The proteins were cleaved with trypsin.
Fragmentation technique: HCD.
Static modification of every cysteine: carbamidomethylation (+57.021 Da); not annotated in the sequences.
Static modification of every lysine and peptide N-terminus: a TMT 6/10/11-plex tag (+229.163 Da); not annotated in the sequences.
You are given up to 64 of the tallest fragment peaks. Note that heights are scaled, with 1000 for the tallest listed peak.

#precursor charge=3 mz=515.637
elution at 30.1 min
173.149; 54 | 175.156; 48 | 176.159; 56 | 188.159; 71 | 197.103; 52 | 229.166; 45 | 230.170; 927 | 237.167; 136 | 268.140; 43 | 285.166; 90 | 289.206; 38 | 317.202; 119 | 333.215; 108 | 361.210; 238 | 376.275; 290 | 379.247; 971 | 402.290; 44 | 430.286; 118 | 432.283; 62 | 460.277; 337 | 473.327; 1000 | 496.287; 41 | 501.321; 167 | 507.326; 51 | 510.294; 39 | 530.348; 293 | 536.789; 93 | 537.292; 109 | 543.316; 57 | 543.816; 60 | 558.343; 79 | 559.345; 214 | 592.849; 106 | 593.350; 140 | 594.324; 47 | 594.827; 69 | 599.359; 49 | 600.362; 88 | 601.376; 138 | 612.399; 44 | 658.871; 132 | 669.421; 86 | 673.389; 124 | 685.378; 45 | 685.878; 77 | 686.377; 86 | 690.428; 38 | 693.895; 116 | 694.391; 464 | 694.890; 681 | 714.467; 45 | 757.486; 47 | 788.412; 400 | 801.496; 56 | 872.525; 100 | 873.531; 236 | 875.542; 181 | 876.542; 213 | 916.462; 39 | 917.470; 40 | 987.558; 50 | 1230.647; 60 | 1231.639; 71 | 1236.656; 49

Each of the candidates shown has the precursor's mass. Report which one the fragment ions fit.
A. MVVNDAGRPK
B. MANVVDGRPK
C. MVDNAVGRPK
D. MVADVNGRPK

A, MVVNDAGRPK.

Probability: 0.99
Marked peaks:
intact tag 230.170
y2²⁺ 237.167
int. AGR 285.166
a1 333.215
b1 361.210
y1 376.275
y5²⁺ 379.247
a2 432.283
b2 460.277
y2 473.327
b8²⁺ 536.789
b8²⁺ iso1 537.292
y8²⁺ 543.316
y8²⁺ iso1 543.816
b3 559.345
y9²⁺ 592.849
y9²⁺ iso1 593.350
y3-NH3 612.399
y4-NH3 669.421
b4 673.389
y5 757.486
b5 788.412